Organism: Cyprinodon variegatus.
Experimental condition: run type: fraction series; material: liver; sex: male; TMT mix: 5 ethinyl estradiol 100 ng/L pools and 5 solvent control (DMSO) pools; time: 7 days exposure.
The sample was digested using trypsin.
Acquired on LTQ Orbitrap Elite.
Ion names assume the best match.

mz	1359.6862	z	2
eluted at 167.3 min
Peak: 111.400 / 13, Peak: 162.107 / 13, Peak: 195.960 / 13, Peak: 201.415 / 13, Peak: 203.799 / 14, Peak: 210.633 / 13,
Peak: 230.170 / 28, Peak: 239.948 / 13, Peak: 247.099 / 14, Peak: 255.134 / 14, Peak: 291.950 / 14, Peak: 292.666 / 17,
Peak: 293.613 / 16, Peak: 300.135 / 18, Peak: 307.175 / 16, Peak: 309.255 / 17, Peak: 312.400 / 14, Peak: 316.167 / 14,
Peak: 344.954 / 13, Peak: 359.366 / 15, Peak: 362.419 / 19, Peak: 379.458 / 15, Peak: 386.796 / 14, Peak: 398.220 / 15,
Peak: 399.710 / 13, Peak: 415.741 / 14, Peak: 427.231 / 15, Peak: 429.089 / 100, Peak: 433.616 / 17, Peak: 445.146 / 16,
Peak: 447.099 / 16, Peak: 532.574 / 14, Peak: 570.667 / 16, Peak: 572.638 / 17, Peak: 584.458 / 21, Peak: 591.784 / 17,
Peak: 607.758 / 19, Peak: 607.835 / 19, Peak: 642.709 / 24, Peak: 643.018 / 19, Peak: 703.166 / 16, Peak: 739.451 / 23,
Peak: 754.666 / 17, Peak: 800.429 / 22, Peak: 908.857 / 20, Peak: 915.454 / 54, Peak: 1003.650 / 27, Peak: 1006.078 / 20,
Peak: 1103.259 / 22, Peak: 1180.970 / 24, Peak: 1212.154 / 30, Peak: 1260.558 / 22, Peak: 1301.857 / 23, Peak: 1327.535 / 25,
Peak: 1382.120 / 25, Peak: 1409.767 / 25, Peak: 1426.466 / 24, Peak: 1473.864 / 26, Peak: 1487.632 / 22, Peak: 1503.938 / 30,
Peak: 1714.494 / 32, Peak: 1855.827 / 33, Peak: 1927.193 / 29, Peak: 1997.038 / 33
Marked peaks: 915.454 -> b7, 230.170 -> cleaved tag, 739.451 -> y4, 800.429 -> b6
Match: [TMT6plex]-AAEAIDDIPFAMTSSDDIYSK[TMT6plex]
Confidence in the match: weak, 60%
Neutral mass: 2717.358 Da